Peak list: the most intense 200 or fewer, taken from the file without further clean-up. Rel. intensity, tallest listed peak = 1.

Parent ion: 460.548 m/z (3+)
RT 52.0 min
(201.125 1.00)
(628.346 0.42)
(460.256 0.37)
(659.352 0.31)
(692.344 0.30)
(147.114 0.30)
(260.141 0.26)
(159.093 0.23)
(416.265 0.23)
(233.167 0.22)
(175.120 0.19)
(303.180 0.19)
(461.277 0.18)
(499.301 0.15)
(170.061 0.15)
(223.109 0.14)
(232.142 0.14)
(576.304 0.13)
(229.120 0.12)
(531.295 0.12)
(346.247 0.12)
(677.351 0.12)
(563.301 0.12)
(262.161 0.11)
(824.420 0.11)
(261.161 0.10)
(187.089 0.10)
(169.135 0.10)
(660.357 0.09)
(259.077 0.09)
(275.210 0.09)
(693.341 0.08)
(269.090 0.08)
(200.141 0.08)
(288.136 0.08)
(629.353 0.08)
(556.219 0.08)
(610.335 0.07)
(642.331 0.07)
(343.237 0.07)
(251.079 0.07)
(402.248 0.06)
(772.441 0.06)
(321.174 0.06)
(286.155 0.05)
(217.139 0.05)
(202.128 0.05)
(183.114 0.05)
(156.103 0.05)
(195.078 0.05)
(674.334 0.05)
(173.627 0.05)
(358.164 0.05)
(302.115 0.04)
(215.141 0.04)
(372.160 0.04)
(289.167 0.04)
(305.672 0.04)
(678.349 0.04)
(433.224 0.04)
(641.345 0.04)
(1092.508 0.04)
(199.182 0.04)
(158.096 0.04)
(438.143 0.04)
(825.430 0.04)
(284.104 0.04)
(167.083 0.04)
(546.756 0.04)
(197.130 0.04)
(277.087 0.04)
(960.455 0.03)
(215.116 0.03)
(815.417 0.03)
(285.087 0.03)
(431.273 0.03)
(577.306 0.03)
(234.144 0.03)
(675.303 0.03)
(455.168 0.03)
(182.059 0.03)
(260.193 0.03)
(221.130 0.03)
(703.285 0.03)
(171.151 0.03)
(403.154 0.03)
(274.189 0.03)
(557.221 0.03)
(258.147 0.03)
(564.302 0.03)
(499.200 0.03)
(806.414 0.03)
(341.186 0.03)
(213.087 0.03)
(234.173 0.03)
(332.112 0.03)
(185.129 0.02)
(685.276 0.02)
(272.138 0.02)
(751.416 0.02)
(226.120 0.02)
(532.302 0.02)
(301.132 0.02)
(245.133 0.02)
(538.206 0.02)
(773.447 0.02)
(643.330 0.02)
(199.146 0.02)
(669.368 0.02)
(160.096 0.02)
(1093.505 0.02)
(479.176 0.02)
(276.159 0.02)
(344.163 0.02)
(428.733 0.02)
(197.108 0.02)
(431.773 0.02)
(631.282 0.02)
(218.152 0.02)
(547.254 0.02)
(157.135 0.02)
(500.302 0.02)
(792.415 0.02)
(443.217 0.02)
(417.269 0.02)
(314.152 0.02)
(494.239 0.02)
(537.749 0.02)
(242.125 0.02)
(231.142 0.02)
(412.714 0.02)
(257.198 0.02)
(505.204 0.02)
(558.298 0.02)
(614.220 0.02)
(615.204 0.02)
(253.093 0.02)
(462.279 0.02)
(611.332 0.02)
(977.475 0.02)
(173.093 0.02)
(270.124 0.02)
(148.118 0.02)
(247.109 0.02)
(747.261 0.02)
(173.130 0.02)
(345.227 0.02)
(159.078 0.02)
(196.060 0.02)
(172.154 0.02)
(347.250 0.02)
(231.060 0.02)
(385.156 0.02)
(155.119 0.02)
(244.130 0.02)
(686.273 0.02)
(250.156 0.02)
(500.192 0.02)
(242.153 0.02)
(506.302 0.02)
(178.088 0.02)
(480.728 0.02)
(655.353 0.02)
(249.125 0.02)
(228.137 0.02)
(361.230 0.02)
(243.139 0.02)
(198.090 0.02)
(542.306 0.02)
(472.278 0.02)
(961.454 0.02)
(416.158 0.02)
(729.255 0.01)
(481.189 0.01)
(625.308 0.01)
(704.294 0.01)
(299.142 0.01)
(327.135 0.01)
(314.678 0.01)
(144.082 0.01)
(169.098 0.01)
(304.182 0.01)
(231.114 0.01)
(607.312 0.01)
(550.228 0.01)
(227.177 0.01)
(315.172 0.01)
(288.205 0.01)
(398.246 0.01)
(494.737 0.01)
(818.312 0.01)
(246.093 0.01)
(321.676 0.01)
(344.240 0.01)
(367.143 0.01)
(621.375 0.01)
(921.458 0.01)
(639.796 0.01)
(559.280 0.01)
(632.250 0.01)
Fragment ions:
- 147.114: y1
- 148.118: y1+i
- 159.093: immonium W
- 160.096: immonium W+i
- 173.627: y3^2
- 231.142: y4^2
- 257.198: y2-H2O
- 260.141: a2
- 270.124: b2-H2O
- 275.210: y2
- 288.136: b2
- 332.112: internal TDD
- 346.247: y3
- 347.250: y3+i
- 385.156: b3-H2O
- 412.714: y7^2
- 416.158: internal DH[Oxidation]F
- 455.168: internal WDH[Oxidation]
- 480.728: y8-NH3^2
- 537.749: y9-H2O^2
- 538.206: b4-H2O
- 546.756: y9^2
- 547.254: y9^2+i
- 556.219: b4
- 557.221: b4+i
- 558.298: y5-H2O
- 559.280: y5-NH3
- 576.304: y5
- 577.306: y5+i
- 631.282: y10-NH3^2
- 639.796: y10^2
- 677.351: y6
- 678.349: y6+i
- 685.276: b5-H2O
- 686.273: b5-H2O+i
- 703.285: b5
- 704.294: b5+i
- 806.414: y7-H2O
- 824.420: y7
- 825.430: y7+i
- 960.455: y8-NH3
- 961.454: y8-NH3+i
- 977.475: y8
- 1092.508: y9
- 1093.505: y9+i
Rank 1: TWDH[Oxidation]FTDDAKK - moderate, 75%

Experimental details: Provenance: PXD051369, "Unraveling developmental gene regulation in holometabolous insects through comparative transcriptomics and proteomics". Species sampled: Bombyx mori. Sample conditions: material: whole animal; time: egg, freshly laid (white); stage: egg. The peptides result from digestion with trypsin. The measurements used Orbitrap Exploris 480 as the mass spectrometer and HCD for fragmentation.